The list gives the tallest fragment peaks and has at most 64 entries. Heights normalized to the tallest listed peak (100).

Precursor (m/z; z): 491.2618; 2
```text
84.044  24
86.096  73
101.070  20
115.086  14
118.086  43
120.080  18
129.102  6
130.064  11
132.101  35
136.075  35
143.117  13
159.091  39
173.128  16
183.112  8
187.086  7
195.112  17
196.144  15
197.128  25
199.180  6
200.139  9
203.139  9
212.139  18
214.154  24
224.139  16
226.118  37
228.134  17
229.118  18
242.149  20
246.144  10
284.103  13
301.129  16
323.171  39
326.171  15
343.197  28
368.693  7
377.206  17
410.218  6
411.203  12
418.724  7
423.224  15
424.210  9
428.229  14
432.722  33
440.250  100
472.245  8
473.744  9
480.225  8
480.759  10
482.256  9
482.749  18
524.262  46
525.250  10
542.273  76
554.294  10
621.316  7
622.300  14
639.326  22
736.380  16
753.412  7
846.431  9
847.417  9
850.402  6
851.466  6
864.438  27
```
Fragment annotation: y4 440.250, b4 542.273, imm(L/I) 86.096, b4-18 524.262, y1 118.086, imm(W) 159.091, int(PPQ) 323.171, int(PQ) 226.118, y3 343.197, b7 864.438, a2 214.154, imm(Q-17) 84.044, b5 639.326, b2 242.149, a1 101.070, parent-17^2+ 482.749, y2-17 229.118, y2-18 228.134, int(PP) 195.112, int(WN) 301.129, b2-18 224.139, b6 736.380, y3-17 326.171, y4-17 423.224, b3 428.229, b5-17 622.300, b3-17 411.203, b4-17 525.250, y5 554.294, y2 246.144, b7-17 847.417, b7-18 846.431, parent-18^2+ 482.256, b5-18 621.316, b3-18 410.218
Leading candidate: QLWNPPQV
Est. probability: 99%
Modified residues: none | Chemical formula: C46H68N12O12 | Precursor mass error: +1.1 ppm | Bonds covered: 6 of 7 | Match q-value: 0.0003 | From protein: Nonsense-mediated mRNA decay factor SMG7 (SMG7, Q92540) | Location: 799-806 | Protein's organism: Homo sapiens | Observed mass: 980.509 Da

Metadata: Sample from Homo sapiens. Sample details: run type: fraction series; strain: SK-N-MC expressing HLA-A*02:01; material: cells; health: Ewing sarcoma; treatment: interferon gamma; dose: 100 IU/mL; time: 24 h; extract: HLA class I peptides (bb7.2 immunoprecipitation); fraction: 2. Measurement was carried out with no protease digestion. Fragmentation was carried out by HCD, with Orbitrap Fusion as the instrument.